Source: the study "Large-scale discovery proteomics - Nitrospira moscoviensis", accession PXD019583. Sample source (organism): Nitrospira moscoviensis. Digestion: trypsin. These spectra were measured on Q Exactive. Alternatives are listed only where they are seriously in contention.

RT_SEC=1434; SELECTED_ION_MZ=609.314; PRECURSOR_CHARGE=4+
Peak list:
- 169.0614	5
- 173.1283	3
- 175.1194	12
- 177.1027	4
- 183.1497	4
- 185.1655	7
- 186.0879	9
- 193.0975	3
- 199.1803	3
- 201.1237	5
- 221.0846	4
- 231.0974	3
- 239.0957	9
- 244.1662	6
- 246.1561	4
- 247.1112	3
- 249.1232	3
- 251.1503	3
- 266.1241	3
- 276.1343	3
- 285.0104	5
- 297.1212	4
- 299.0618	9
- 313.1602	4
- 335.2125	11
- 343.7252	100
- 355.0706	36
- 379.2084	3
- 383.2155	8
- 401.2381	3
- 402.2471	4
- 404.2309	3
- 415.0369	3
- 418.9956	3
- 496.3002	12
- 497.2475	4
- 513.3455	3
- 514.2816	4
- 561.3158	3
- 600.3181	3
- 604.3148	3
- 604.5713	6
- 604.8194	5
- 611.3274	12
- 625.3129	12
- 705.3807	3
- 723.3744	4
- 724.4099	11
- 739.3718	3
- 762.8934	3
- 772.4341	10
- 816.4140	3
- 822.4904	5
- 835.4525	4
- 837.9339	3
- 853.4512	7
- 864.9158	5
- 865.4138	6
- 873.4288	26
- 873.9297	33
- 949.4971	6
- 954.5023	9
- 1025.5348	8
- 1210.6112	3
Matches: {"VM(+15.99)IHQPLGGFQGQATEIDIHAR": "high"}
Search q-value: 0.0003 | Observed mass: 2433.227 Da | Order not fixed by the main ion series: V1-M2, I3-Q5, P6-L7, F10-Q11, G12-Q13
Ion assignments:
y1: 175.1194
y2: 246.1561
b2: 247.1112
b5++: 313.1602
internal-IHQ: 379.2084
y3: 383.2155
y4: 496.3002
b5-CH4SO: 561.3158
internal-PLGGFQ: 600.3181
y5: 611.3274
b5: 625.3129
y6: 724.4099
b7: 835.4525
y7: 853.4512
b9: 949.4971
y8: 954.5023
y9: 1025.5348
y11: 1210.6112